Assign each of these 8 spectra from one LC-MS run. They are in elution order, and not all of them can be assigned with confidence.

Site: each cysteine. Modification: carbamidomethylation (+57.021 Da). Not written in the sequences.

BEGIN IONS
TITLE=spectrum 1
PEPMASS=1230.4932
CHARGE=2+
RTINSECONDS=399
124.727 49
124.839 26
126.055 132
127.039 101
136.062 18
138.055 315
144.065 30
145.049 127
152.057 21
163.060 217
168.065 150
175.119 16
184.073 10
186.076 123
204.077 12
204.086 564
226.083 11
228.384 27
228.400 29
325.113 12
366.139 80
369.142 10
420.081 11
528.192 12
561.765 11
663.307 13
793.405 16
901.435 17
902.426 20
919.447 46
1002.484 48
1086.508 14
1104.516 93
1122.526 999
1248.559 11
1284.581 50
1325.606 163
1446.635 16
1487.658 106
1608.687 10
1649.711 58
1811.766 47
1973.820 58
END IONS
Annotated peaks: nothing assigned
Call: not identified

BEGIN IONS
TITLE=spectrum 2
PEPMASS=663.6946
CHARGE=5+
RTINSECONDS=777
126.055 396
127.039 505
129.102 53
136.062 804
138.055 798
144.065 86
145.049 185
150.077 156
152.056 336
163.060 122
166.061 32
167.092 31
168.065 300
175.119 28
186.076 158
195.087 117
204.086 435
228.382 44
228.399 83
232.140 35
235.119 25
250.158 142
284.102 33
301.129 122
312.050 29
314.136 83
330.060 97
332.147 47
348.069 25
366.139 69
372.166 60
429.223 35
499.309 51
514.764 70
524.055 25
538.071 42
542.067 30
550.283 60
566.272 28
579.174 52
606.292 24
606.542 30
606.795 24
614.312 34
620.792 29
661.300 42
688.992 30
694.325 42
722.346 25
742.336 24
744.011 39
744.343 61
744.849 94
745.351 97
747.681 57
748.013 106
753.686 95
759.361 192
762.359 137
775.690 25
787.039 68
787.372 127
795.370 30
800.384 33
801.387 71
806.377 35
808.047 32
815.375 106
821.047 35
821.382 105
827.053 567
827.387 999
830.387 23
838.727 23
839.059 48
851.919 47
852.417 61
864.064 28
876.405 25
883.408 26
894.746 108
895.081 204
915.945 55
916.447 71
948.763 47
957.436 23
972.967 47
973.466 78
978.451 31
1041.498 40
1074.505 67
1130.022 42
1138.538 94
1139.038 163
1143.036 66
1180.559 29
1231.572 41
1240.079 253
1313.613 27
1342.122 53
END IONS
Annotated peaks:
175.119	y1 +R
499.309	y4 +RAP
250.158	y4 2+
514.764	y9 2+
550.283	y10 2+ +A
614.312	y11 2+ +Q
694.325	y12 2+ +C
744.849	y13 2+ +T
801.387	y14 2+ +I
851.919	y15 2+ +T
915.945	y16 2+ +Q
972.967	y17 2+ +N
1041.498	y18 2+ +H
195.087	b2 +GH
332.147	b3 +H
314.136	b3-H2O
167.092	a2
138.055	oxonium HexNAc fragment
144.065	oxonium HexNAc fragment
168.065	oxonium HexNAc-2H2O
186.076	oxonium HexNAc-H2O
204.086	oxonium HexNAc
366.139	oxonium HexHexNAc
759.361	Y0 3+
827.053	Y1 3+
894.746	Y2 3+
948.763	Y3 3+
1138.538	Y0 2+
1240.079	Y1 2+
745.351	y13 2+ M+1
827.387	Y1 3+ M+1
852.417	y15 2+ M+1
895.081	Y2 3+ M+1
916.447	y16 2+ M+1
973.466	y17 2+ M+1
1139.038	Y0 2+ M+1
Call: GHHNQTITCQAQNTADRAPR, glycosylated (about 1038 Da of glycan, composition uncertain) - probable, 90%

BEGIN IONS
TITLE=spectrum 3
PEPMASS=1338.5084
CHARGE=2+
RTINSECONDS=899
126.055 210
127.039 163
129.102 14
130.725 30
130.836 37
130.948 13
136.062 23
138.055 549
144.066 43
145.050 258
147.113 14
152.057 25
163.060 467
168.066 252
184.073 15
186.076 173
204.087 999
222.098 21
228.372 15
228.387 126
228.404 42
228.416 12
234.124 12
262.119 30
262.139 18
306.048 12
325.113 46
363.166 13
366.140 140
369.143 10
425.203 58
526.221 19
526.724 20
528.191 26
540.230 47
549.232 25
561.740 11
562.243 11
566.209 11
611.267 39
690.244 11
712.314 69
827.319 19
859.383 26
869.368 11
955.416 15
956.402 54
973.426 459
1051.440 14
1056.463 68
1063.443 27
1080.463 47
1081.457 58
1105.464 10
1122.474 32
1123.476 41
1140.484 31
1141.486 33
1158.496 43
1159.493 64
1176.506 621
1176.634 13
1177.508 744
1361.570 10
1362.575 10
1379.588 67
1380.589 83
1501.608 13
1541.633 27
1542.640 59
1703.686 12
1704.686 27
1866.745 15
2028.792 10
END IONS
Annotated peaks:
147.113	y1 +K
262.139	y2 +D
425.203	y3 +Y
540.230	y4 +D
611.267	y5 +A
712.314	y6 +T
859.383	y7 +F
262.119	b2 +NF
363.166	b3 +T
549.232	b5 +AD
827.319	b7 +YD
129.102	y1-H2O
234.124	a2
138.055	oxonium HexNAc fragment
144.066	oxonium HexNAc fragment
168.066	oxonium HexNAc-2H2O
186.076	oxonium HexNAc-H2O
204.087	oxonium HexNAc
366.140	oxonium HexHexNAc
528.191	oxonium Hex2HexNAc
973.426	Y0
1176.506	Y1
1379.588	Y2
1541.633	Y3
1703.686	Y4
1177.508	Y1 M+1
1380.589	Y2 M+1
Call: N(HexNAc2Hex8)FTADYDK - probable, 90%

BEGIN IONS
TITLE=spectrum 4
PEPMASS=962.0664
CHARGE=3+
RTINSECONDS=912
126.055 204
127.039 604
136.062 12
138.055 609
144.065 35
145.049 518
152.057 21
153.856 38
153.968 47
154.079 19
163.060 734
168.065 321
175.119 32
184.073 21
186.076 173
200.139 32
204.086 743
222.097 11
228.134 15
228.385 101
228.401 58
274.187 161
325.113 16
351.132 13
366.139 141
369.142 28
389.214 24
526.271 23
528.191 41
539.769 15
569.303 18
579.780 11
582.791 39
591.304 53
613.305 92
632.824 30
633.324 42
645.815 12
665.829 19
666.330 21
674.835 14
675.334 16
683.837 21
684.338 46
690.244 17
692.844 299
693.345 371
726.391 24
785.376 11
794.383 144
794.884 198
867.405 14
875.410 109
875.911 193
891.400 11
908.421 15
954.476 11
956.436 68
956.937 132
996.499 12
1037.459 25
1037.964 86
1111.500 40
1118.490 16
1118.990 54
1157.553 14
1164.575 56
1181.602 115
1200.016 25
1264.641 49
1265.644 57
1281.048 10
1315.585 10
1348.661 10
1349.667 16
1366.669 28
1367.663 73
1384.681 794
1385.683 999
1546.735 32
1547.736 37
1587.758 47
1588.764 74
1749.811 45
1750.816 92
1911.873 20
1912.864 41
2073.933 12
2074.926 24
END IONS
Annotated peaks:
175.119	y1 +R
274.187	y2 +V
389.214	y3 +D
526.271	y4 +H
613.305	y5 +S
726.391	y6 +I
954.476	y8 +NN
228.134	b2 +NL
569.303	b5 +NNI
908.421	b8 +SHD
891.400	b8-NH3
200.139	a2
138.055	oxonium HexNAc fragment
144.065	oxonium HexNAc fragment
168.065	oxonium HexNAc-2H2O
186.076	oxonium HexNAc-H2O
204.086	oxonium HexNAc
366.139	oxonium HexHexNAc
528.191	oxonium Hex2HexNAc
591.304	Y0 2+
692.844	Y1 2+
794.383	Y2 2+
875.410	Y3 2+
956.436	Y4 2+
1037.459	Y5 2+
1181.602	Y0
1384.681	Y1
1587.758	Y2
1749.811	Y3
1911.873	Y4
2073.933	Y5
693.345	Y1 2+ M+1
794.884	Y2 2+ M+1
875.911	Y3 2+ M+1
956.937	Y4 2+ M+1
1385.683	Y1 M+1
1588.764	Y2 M+1
1750.816	Y3 M+1
1912.864	Y4 M+1
2074.926	Y5 M+1
Call: NLNN(HexNAc2Hex8)ISHDVR - probable, 90%

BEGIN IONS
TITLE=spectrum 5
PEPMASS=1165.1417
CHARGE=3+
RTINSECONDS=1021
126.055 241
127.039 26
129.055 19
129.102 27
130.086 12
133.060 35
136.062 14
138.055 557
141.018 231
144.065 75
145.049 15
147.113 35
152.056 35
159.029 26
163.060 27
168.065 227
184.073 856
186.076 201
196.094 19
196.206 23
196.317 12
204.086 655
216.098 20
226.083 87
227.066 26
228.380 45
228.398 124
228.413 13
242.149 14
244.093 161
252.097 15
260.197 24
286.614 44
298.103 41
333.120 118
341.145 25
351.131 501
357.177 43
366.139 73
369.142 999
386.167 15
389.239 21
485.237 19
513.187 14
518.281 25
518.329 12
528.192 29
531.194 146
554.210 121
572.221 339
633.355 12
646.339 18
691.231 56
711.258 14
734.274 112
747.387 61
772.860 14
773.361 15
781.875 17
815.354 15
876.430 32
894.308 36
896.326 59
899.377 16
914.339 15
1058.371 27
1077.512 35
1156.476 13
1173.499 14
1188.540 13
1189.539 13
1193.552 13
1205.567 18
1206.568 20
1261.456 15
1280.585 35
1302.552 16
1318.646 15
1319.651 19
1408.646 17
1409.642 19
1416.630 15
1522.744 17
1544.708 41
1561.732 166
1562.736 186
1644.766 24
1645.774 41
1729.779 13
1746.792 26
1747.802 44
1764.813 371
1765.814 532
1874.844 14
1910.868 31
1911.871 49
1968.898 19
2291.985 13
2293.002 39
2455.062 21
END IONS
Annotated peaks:
147.113	y1 +K
260.197	y2 +L
389.239	y3 +E
518.281	y4 +E
646.339	y5 +Q
747.387	y6 +T
876.430	y7 +E
1077.512	y9 +SN
1205.567	y10 +Q
1318.646	y11 +L
244.093	b2 +DQ
357.177	b3 +L
485.237	b4 +Q
815.354	b7 +SNE
1173.499	b10 +TQE
1302.552	b11 +E
129.102	y1-H2O
130.086	y1-NH3
1188.540	y10-NH3
226.083	b2-H2O
227.066	b2-NH3
899.377	b8-NH3
1156.476	b10-NH3
216.098	a2
138.055	oxonium HexNAc fragment
144.065	oxonium HexNAc fragment
168.065	oxonium HexNAc-2H2O
186.076	oxonium HexNAc-H2O
204.086	oxonium HexNAc
366.139	oxonium HexHexNAc
528.192	oxonium Hex2HexNAc
1561.732	Y0
1764.813	Y1
1910.868	Y1+Fuc
2291.985	Y4
1189.539	y10-NH3 M+1
1206.568	y10 M+1
1319.651	y11 M+1
1562.736	Y0 M+1
1765.814	Y1 M+1
1911.871	Y1+Fuc M+1
2293.002	Y4 M+1
Call: DQLQSN(HexNAc4Hex6Fuc1)ETQEELK with an M+1 precursor - probable, 90%

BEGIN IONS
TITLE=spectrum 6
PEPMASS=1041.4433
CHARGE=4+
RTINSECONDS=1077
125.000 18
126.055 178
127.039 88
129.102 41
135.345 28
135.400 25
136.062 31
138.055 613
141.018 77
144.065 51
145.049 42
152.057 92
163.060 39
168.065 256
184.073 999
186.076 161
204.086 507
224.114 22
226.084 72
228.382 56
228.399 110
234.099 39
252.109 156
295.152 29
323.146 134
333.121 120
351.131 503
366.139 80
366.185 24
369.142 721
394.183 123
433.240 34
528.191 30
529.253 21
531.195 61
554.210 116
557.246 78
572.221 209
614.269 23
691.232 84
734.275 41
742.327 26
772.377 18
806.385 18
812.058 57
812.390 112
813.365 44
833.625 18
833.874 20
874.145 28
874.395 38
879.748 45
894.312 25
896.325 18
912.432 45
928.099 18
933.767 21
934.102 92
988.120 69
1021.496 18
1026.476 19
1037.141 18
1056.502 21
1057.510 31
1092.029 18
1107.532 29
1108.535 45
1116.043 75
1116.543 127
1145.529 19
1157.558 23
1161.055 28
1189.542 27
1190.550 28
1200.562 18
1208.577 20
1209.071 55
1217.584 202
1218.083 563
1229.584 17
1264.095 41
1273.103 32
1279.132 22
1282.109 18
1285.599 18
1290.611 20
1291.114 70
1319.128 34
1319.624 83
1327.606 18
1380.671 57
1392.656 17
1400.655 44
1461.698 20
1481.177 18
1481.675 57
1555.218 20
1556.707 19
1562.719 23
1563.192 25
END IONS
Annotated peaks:
433.240	y4
252.109	b3 +GGH
323.146	b4 +A
394.183	b5 +A
557.246	b6 +Y
614.269	b7 +G
742.327	b8 +Q
813.365	b9 +A
912.432	b10 +V
1026.476	b11 +N
1189.542	b12 +Y
1556.707	b15 +HMV
129.102	y1-H2O
234.099	b3-H2O
224.114	a3
295.152	a4
529.253	a6
138.055	oxonium HexNAc fragment
144.065	oxonium HexNAc fragment
168.065	oxonium HexNAc-2H2O
186.076	oxonium HexNAc-H2O
204.086	oxonium HexNAc
366.139	oxonium HexHexNAc
528.191	oxonium Hex2HexNAc
812.058	Y1 3+
879.748	Y2 3+
933.767	Y3 3+
1116.043	Y0 2+
1217.584	Y1 2+
1290.611	Y1+Fuc 2+
1319.128	Y2 2+
1481.177	Y4 2+
812.390	Y1 3+ M+1
934.102	Y3 3+ M+1
1116.543	Y0 2+ M+1
1190.550	b12 M+1
1218.083	Y1 2+ M+1
1291.114	Y1+Fuc 2+ M+1
1319.624	Y2 2+ M+1
1481.675	Y4 2+ M+1
Call: GGHAAYGQAVNYHMVN(HexNAc4Hex6Fuc1)KSQAK with an M+1 precursor - probable, 90%

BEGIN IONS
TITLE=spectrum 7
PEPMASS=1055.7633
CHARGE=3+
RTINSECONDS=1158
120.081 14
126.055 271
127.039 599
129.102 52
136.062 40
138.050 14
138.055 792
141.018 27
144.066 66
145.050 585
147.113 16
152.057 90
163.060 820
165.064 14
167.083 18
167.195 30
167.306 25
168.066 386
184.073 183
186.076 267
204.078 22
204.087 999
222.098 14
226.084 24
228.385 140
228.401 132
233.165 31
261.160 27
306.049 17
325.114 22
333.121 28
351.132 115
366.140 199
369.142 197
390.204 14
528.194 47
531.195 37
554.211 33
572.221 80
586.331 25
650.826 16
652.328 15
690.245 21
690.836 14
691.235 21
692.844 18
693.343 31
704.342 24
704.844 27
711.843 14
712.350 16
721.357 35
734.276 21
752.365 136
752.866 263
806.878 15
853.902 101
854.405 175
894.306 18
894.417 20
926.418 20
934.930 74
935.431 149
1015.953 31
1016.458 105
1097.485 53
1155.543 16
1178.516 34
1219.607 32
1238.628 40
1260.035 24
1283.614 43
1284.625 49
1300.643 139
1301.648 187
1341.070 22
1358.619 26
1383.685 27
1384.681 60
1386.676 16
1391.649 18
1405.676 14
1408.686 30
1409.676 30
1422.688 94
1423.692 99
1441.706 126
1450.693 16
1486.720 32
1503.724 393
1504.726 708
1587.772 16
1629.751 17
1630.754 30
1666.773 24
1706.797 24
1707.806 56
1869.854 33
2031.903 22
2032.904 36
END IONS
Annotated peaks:
147.113	y1 +K
261.160	b2 +LF
390.204	b3 +E
129.102	y1-H2O
894.417	y7-NH3
233.165	a2
138.055	oxonium HexNAc fragment
144.066	oxonium HexNAc fragment
168.066	oxonium HexNAc-2H2O
186.076	oxonium HexNAc-H2O
204.087	oxonium HexNAc
366.140	oxonium HexHexNAc
528.194	oxonium Hex2HexNAc
650.826	Y0 2+
752.365	Y1 2+
853.902	Y2 2+
934.930	Y3 2+
1015.953	Y4 2+
1300.643	Y0
1503.724	Y1
1706.797	Y2
120.081	F immonium
854.405	Y2 2+ M+1
935.431	Y3 2+ M+1
1301.648	Y0 M+1
1504.726	Y1 M+1
Call: LFEEYEN(HexNAc2Hex9)KTK - probable, 90%

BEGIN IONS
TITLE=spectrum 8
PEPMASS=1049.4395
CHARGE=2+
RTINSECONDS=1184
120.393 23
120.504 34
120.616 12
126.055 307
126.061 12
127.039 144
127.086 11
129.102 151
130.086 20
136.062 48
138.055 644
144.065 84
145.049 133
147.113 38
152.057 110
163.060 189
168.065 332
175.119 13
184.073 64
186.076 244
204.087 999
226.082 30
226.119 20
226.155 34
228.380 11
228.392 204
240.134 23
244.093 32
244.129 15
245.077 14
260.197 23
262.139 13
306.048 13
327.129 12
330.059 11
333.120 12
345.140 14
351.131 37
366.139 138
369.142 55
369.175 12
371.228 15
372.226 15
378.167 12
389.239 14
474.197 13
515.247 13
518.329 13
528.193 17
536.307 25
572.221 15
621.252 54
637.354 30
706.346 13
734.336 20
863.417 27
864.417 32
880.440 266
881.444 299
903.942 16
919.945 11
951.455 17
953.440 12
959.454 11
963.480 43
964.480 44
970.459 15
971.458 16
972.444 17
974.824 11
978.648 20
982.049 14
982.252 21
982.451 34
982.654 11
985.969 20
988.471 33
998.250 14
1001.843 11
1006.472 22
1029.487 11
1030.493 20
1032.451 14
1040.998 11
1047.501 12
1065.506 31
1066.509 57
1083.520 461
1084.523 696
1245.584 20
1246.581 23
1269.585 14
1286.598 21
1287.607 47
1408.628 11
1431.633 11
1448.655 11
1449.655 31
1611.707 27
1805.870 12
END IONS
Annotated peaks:
147.113	y1 +K
260.197	y2 +I
389.239	y3 +E
536.307	y4 +F
637.354	y5 +T
244.093	b2 +NE
345.140	b3 +T
621.252	b5 +FE
734.336	b6 +I
129.102	y1-H2O
130.086	y1-NH3
371.228	y3-H2O
226.082	b2-H2O
327.129	b3-H2O
474.197	b4-H2O
138.055	oxonium HexNAc fragment
144.065	oxonium HexNAc fragment
168.065	oxonium HexNAc-2H2O
186.076	oxonium HexNAc-H2O
204.087	oxonium HexNAc
366.139	oxonium HexHexNAc
528.193	oxonium Hex2HexNAc
880.440	Y0
1083.520	Y1
1286.598	Y2
1448.655	Y3
378.167	internal ETF
881.444	Y0 M+1
1084.523	Y1 M+1
1287.607	Y2 M+1
1449.655	Y3 M+1
Call: N(HexNAc2Hex5)ETFEIK with an M+1 precursor - probable, 90%

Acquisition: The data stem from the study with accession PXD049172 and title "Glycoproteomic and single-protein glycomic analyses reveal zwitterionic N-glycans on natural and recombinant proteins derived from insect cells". Species listed for the study: Spodoptera frugiperda and Trichoplusia ni. Experimental condition: strain: Sf9; material: whole cell lysate; medium: IPL-41 medium without additives; time: 4 days; extract: tryptic glycopeptides, IP-HILIC enriched; fraction: IP-HILIC fraction 37. Digested with trypsin. The mass spectrometer was Orbitrap Exploris 480.